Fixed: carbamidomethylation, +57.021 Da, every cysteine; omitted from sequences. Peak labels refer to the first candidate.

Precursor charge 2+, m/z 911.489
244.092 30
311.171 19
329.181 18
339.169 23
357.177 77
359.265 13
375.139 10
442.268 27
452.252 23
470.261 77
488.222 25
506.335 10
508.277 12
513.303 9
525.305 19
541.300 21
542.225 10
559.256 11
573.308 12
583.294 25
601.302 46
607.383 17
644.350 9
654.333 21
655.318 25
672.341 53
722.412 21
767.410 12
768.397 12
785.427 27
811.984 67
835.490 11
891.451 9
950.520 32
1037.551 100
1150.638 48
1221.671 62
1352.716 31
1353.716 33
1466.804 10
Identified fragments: 244.092: b2, 329.181: a3, 339.169: b3-H2O, 357.177: b3, 359.265: y3, 442.268: a4, 452.252: b4-H2O, 470.261: b4, 506.335: y4, 573.308: a5, 583.294: b5-H2O, 601.302: b5, 607.383: y5, 654.333: b6-H2O, 655.318: b6-NH3, 672.341: b6, 722.412: y6, 767.410: b7-H2O, 768.397: b7-NH3, 785.427: b7, 835.490: y7, 950.520: y8, 1037.551: y9, 1150.638: y10, 1221.671: y11, 1352.716: y12, 1353.716: y12 isotope
Matches:
  ENILMALSDLDTFLVK | 99%
Modified residues: none
Chemical formula: C82H136N18O26S
Matched intensity: 79%
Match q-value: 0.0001
Order taken from the database: E1-N2, L14-K16

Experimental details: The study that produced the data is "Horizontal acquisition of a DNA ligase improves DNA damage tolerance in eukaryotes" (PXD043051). The sample comes from Adineta vaga. Proteolytic enzyme: trypsin. Data were collected on timsTOF Pro.